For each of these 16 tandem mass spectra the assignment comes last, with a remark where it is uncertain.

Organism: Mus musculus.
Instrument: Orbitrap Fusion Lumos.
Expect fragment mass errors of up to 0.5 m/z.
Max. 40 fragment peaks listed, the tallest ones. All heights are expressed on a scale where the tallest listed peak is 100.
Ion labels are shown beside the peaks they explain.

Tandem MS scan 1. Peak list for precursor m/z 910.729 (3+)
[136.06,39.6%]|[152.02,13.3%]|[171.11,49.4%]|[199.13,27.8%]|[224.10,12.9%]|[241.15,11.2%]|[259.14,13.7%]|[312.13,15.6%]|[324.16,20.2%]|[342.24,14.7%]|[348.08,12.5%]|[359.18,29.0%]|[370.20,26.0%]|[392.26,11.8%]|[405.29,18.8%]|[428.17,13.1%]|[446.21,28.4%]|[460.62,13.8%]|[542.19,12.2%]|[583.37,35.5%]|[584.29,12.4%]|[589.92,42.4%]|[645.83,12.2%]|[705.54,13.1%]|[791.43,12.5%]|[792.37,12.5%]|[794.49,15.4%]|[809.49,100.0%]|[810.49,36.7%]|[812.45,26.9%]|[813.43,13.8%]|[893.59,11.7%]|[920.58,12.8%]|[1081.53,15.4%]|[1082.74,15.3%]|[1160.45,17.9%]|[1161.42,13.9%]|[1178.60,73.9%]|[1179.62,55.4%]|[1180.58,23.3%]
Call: none found

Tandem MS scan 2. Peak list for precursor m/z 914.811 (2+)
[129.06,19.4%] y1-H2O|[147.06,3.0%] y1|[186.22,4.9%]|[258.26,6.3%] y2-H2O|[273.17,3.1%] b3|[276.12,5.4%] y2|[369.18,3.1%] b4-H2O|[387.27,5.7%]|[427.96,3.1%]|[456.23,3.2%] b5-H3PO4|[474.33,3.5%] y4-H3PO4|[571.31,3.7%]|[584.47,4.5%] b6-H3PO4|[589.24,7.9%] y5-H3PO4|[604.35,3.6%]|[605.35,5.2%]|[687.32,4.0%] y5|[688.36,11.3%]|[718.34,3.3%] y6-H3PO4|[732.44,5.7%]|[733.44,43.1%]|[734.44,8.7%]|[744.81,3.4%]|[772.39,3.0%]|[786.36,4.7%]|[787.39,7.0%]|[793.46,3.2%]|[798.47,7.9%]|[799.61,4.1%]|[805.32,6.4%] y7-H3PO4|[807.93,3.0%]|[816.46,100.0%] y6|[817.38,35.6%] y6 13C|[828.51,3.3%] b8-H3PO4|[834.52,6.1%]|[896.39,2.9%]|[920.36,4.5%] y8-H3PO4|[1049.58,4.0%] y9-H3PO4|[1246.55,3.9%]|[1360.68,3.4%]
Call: SGKNS[+79.9663]QEDSEDS[+79.9663]EEK
Estimated probability: 90%
Also possible: S[+79.9663]GKNSQEDSEDS[+79.9663]EEK (5%)

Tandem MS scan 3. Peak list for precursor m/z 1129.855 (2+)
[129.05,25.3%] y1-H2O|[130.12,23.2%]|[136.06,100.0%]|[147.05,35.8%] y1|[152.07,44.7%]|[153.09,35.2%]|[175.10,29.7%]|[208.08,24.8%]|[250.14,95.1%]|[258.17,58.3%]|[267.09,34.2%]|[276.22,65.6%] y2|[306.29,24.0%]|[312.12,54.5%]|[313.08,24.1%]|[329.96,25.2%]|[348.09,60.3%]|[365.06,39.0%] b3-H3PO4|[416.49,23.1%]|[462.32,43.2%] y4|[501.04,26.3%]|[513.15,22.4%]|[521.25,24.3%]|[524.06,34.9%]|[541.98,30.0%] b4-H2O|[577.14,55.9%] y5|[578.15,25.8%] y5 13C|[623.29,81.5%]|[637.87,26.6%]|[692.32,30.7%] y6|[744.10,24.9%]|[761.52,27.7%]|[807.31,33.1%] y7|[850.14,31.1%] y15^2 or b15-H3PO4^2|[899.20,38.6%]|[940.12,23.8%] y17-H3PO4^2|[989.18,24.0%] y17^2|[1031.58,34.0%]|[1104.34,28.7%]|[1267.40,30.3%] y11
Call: S[+79.9663]NT[+79.9663]PMGDKDDDDDDDADEK at M+1
Estimated probability: 99%

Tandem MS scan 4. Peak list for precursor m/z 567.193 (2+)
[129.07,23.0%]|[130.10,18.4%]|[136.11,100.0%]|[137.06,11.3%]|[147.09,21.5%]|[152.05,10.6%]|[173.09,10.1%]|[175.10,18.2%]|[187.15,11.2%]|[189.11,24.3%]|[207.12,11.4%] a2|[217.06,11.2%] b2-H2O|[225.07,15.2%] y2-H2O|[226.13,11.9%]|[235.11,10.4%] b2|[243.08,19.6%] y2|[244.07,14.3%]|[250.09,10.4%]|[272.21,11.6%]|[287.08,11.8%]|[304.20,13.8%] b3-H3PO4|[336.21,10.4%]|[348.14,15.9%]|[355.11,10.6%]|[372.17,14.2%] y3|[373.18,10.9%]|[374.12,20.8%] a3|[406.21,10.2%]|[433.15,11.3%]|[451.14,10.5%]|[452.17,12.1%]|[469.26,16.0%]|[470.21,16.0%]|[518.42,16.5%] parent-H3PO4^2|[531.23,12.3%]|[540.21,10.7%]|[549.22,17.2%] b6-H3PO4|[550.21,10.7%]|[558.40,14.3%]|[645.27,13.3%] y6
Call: SFS[+79.9663]SSADEHS
Estimated probability: 65%
Also possible: SFSS[+79.9663]SADEHS (15%); S[+79.9663]FSSSADEHS (15%)

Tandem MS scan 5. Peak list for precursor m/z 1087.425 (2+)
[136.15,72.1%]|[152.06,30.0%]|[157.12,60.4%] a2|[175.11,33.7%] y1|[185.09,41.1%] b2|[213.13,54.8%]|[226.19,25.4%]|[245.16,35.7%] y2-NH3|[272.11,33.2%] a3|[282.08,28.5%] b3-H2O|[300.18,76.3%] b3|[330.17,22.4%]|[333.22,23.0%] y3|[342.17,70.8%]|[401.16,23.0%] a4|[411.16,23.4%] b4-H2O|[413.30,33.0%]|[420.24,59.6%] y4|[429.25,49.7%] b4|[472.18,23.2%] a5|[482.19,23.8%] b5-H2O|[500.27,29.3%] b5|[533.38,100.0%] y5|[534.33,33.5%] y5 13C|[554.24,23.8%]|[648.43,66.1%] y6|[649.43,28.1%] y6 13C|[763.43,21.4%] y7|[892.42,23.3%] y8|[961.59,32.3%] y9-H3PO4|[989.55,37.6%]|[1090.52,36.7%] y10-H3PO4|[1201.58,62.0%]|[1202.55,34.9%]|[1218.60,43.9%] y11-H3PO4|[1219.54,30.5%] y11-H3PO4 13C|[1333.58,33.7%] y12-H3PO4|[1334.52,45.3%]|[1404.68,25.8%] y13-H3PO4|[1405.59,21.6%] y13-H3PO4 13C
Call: SPDEATAADQES[+79.9663]EDDLSASR
Estimated probability: 90%
Also possible: SPDEAT[+79.9663]AADQESEDDLSASR (5%)

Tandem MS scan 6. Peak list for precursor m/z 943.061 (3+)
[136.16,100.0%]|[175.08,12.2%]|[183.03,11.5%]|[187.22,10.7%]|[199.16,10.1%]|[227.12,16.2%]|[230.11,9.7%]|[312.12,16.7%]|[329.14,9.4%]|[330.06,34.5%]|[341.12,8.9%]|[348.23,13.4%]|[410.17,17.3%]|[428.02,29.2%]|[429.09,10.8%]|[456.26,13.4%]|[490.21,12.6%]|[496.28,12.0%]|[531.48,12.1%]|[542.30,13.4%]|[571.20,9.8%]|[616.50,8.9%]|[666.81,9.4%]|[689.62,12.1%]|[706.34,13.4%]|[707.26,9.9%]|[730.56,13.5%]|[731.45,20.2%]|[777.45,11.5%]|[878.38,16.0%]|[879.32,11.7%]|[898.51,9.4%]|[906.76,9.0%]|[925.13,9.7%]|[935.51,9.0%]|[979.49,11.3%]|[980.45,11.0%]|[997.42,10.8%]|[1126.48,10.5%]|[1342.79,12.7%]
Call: no reliable match

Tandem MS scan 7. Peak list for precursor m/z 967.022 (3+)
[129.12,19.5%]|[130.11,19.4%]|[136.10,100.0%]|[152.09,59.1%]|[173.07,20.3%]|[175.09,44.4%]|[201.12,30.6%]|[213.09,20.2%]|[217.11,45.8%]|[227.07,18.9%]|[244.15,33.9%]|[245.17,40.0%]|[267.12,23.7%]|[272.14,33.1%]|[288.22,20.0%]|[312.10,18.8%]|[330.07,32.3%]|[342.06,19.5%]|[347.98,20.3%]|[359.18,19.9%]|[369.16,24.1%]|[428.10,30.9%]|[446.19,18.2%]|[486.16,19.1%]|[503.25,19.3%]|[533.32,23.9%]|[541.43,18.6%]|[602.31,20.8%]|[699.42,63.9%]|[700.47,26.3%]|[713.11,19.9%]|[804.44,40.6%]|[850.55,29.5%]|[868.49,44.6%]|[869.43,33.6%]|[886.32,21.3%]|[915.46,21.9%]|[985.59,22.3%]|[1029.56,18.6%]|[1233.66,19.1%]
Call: none found

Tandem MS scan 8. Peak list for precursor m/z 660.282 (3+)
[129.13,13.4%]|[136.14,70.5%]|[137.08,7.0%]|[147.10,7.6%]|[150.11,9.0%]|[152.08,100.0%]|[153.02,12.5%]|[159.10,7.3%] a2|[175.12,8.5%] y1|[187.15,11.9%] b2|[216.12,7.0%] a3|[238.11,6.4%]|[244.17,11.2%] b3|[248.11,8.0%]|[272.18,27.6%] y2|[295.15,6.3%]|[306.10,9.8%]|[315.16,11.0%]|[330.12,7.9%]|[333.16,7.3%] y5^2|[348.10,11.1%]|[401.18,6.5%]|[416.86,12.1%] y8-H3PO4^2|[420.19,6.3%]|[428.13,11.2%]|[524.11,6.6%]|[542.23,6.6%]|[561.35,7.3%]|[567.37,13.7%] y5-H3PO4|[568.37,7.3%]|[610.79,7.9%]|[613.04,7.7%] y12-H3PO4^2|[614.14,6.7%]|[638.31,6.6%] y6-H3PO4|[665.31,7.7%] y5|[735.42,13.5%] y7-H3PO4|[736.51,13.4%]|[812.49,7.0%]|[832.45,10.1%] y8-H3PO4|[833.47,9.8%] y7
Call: GEGVSQVGPGT[+79.9663]PPAPES[+79.9663]PR
Estimated probability: 98%

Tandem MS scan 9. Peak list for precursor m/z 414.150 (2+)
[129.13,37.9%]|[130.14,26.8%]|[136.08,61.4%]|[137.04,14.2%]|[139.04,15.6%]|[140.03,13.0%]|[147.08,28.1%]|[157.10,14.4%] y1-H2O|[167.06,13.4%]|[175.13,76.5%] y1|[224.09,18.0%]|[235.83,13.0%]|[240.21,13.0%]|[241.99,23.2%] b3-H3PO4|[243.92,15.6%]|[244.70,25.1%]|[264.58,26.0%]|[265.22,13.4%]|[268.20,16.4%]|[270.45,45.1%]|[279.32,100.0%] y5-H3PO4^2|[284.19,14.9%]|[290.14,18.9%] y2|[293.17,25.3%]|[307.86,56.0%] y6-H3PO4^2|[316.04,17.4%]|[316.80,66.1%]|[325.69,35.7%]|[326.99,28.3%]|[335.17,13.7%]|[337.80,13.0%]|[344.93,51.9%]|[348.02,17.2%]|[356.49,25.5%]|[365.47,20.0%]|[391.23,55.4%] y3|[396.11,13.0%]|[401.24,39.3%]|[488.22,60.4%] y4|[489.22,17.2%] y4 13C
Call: DGS[+79.9663]PTDR
Estimated probability: 99%

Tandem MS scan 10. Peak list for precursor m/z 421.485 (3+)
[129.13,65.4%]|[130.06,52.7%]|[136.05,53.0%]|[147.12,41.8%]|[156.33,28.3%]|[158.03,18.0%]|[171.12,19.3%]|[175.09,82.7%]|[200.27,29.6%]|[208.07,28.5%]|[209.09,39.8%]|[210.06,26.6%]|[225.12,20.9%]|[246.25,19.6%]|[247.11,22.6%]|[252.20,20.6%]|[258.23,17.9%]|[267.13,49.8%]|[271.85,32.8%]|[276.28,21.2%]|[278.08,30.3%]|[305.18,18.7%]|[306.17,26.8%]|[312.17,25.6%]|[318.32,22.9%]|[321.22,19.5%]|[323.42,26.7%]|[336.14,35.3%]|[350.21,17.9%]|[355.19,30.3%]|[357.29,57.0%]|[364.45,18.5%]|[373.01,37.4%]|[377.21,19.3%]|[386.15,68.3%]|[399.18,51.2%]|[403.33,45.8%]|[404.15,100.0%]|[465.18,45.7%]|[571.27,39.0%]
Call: none found

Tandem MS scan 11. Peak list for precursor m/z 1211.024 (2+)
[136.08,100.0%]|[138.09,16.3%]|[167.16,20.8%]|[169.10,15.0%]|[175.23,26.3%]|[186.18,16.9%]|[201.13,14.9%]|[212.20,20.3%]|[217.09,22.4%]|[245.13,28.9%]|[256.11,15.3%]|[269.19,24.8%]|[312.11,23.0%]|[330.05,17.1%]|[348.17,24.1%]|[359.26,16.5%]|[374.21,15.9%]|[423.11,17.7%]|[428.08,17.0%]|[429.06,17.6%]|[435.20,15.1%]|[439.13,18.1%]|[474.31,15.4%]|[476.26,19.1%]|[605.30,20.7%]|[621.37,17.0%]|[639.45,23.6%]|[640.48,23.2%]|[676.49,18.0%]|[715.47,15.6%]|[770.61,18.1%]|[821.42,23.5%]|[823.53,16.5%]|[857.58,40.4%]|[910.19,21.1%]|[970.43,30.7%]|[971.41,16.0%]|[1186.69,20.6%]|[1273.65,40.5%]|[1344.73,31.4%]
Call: unidentified

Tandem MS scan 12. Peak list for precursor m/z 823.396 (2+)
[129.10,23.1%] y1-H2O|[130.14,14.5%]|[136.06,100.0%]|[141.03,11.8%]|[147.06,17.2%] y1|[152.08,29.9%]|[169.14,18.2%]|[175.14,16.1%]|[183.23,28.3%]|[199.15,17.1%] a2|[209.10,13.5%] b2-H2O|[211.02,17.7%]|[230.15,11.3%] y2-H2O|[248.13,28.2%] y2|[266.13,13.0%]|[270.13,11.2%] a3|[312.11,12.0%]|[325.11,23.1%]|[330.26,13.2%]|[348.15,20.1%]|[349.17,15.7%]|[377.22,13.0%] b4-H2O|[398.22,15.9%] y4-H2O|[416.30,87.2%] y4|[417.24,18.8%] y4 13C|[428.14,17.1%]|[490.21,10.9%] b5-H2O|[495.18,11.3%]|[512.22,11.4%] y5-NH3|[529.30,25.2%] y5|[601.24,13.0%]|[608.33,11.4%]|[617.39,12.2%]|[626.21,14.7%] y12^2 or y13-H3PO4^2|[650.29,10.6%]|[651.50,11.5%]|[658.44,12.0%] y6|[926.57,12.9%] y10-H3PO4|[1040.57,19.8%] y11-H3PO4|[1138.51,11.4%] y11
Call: EPAPLNGS[+79.9663]AAELPATK
Estimated probability: 99%

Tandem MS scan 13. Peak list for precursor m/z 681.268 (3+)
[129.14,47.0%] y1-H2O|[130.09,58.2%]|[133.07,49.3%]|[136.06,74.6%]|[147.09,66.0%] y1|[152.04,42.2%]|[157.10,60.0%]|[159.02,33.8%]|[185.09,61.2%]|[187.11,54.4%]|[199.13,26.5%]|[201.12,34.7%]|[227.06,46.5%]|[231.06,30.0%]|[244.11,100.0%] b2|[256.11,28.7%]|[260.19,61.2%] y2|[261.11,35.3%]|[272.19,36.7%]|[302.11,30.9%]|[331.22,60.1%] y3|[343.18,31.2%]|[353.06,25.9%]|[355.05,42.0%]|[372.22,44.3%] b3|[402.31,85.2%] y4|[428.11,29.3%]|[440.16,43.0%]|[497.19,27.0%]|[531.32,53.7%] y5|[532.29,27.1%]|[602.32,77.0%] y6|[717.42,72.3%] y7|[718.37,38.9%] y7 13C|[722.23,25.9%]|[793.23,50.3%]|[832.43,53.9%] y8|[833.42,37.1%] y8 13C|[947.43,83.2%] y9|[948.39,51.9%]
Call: DQQPSGS[+79.9663]EGEDDDAEAALK
Estimated probability: 50%
Also possible: DQQPS[+79.9663]GSEGEDDDAEAALK (50%)

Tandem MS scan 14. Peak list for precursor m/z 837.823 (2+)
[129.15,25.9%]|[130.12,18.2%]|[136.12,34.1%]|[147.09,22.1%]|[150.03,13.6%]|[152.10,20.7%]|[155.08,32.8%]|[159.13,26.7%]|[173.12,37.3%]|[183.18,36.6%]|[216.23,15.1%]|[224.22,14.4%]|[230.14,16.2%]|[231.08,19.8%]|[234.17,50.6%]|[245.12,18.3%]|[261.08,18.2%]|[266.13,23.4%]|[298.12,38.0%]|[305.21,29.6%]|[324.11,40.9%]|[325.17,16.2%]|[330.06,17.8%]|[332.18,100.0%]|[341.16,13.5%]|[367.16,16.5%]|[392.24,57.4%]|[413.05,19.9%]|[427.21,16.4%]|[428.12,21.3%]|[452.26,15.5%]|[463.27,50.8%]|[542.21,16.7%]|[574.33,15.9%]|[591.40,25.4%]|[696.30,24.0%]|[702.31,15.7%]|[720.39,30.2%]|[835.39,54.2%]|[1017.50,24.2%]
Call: no reliable match

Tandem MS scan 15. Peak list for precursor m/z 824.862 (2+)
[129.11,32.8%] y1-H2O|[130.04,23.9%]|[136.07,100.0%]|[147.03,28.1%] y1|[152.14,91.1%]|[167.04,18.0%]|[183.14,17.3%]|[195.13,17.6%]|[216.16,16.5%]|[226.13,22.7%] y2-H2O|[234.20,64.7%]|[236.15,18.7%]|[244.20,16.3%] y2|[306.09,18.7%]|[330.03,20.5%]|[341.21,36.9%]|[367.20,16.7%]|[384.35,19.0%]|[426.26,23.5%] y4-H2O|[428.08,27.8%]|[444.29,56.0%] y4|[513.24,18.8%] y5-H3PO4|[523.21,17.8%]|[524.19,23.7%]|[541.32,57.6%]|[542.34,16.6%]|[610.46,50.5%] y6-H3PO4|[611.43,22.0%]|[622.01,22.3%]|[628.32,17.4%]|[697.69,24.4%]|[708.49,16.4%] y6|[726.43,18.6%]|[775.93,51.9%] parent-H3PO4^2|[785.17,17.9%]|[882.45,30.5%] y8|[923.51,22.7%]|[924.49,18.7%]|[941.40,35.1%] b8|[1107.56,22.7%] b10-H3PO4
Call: MRQIAS[+79.9663]SSPS[+79.9663]LSPK
Estimated probability: 40%
Also possible: MRQIAS[+79.9663]SSPSLS[+79.9663]PK (25%); MRQIASSS[+79.9663]PS[+79.9663]LSPK (10%); MRQIASSS[+79.9663]PSLS[+79.9663]PK (5%)

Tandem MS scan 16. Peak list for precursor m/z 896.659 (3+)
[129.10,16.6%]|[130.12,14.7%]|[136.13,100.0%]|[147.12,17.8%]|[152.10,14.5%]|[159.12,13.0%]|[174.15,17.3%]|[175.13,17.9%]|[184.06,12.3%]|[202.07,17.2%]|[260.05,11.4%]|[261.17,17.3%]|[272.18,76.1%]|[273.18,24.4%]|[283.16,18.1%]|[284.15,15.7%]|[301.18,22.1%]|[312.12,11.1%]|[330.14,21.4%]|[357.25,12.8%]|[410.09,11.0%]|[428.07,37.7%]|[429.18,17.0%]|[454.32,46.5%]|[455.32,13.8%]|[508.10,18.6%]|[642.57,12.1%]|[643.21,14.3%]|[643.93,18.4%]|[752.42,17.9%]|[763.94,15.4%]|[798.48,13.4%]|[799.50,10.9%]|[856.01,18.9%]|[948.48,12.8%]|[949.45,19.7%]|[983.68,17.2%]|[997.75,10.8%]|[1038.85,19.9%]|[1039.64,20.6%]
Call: unassigned